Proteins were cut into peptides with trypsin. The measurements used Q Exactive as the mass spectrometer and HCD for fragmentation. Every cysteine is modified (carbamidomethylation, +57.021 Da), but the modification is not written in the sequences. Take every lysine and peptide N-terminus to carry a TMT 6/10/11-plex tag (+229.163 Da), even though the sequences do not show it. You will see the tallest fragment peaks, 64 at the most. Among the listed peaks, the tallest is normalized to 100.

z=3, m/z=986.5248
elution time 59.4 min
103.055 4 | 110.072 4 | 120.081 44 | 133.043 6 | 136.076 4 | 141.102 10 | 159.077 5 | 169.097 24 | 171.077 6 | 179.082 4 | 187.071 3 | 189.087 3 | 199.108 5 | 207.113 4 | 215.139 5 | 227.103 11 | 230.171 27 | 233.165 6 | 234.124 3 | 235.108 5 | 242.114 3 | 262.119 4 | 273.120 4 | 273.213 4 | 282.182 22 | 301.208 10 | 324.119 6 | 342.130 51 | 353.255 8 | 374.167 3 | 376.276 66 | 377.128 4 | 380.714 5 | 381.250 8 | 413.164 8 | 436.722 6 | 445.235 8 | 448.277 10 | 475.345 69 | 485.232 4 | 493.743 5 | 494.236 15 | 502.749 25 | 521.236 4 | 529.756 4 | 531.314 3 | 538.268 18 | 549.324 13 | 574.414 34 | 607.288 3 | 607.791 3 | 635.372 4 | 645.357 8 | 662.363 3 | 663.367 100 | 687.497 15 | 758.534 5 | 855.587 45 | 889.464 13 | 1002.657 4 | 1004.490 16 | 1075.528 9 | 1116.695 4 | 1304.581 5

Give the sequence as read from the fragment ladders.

The 3+ precursor at m/z 986.5248 corresponds to a neutral mass of 2956.553 Da.

Series: y; read from: C-terminus; start: water plus a proton (19.018):
y1 376.276: +357.258 = K(+229.16)
y2 475.345: +99.069 = V
y3 574.414: +99.069 = V
y4 687.497: +113.083 = L/I
y5 758.534: +71.037 = A
y6 855.587: +97.053 = P
y7 1002.657: +147.070 = F
y8 1116.695: +114.038 = N
What is left from the last y ion to MH+: 1840.86 = residues not identified by this step

Reading the b ions from the N-terminus, with a proton (1.007) as the start:
b1 301.208: +300.201 = A with the terminal +229.16
b2 448.277: +147.069 = F
b3 549.324: +101.047 = T
b4 663.367: +114.043 = N
b6 889.464: +226.097 = a gap that could be E + P
b7 1004.490: +115.026 = D
b8 1075.528: +71.038 = A

Between the cleavages of b 1075.528 and y 1116.695, by the precursor mass: 766.34 = residues not identified by this step

Combined: AFTN[gap 226.097]DA[gap 766.34]NFPALVVK. These steps give only the mass of each gap. Mass does not tell L from I, so L stands for either.

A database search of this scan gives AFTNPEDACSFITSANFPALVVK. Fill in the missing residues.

PE weighs 226.095, for the gap of 226.097.
C[+57.0215]SFITSA weighs 766.332, for the gap of 766.34.
The whole peptide comes to 2956.541 Da, against 2956.553 measured.

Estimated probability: 99%
Peak identities: 120.081 = imm(F); 133.043 = imm(C(cam)); 141.102 = internal PA-CO; 159.077 = internal SA; 169.097 = internal PA; 171.077 = internal TS-H2O; 187.071 = internal DA; 189.087 = internal TS; 199.108 = internal PE-CO; 207.113 = internal SF-CO; 215.139 = internal IT; 227.103 = internal PE; 230.171 = whole tag; 234.124 = internal NF-CO; 235.108 = internal SF; 262.119 = internal NF; 273.120 = internal SAN; 273.213 = a1+; 282.182 = internal PAL; 301.208 = b1+; 324.119 = internal PED-H2O; 342.130 = internal PED; 374.167 = internal TSAN; 376.276 = y1+; 381.250 = internal PALV; 413.164 = internal PEDA; 448.277 = b2+; 475.345 = y2+; 531.314 = b3-H2O+; 549.324 = b3+; 574.414 = y3+; 635.372 = a4+; 645.357 = b4-H2O+; 663.367 = b4+; 687.497 = y4+; 758.534 = y5+; 855.587 = y6+; 889.464 = b6+; 1002.657 = y7+; 1004.490 = b7+; 1075.528 = b8+; 1116.695 = y8+; 1304.581 = b10-H2O+